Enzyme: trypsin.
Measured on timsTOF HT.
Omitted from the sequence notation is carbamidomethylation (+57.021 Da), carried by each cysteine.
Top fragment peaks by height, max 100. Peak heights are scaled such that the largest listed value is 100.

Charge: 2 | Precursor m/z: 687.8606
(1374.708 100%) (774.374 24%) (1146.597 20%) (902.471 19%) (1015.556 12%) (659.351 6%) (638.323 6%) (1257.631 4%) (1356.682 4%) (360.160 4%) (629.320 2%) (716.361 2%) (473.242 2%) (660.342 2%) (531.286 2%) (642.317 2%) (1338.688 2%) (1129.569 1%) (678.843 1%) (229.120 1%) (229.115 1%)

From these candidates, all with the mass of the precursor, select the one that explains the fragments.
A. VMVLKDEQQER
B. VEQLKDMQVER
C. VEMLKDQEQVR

C - VEMLKDQEQVR.

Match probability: 0.99
Peak identities: {"229.120": "b2", "360.160": "b3", "473.242": "b4", "531.286": "y4", "629.320": "y10-H2O(2+)", "638.323": "y10(2+)", "642.317": "y5-NH3", "659.351": "y5", "678.843": "p-H2O(2+)", "716.361": "b6", "774.374": "y6", "902.471": "y7", "1015.556": "y8", "1129.569": "y9-NH3", "1146.597": "y9", "1257.631": "y10-H2O", "1374.708": "p"}